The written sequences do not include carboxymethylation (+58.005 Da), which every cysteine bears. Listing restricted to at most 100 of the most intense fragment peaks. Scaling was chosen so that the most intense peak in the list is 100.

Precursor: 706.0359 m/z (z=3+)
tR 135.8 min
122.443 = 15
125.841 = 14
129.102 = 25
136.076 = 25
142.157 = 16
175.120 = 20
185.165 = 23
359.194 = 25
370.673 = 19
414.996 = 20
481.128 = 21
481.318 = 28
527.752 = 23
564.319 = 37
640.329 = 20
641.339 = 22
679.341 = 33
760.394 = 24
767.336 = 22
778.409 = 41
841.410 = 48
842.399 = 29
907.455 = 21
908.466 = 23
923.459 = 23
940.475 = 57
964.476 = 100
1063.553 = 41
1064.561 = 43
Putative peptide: IPTGAEASNVLVGEVDFLER
Conf.: 0.99
Could also be: -
Modified residues: none
Chemical formula: C93H150N24O32
Calculated monoisotopic mass: 2115.0848 Da
Matched intensity: 62%
Protein match: Sodium bicarbonate cotransporter 3 (SLC4A7, Q9Y6M7)
Location: 422-441
Residues the ladder does not order: I1-A7, S8-N9, F17-E19
Explained peaks:
175.12,y1
564.32,y4
640.33,b7
679.34,y5
760.39,y6-H2O
778.41,y6
841.41,b9
907.46,y7
908.47,y7 M+1
923.46,b10-NH3
940.48,b10
964.48,y8
1063.55,y9
1064.56,y9 M+1

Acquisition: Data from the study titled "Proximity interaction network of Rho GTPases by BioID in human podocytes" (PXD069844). The sample derives from Homo sapiens. Conditions of this sample: material: immortalized podocytes, streptavidin pulldown. Enzymatic digestion was performed using trypsin. Acquisition instrument: Orbitrap Fusion.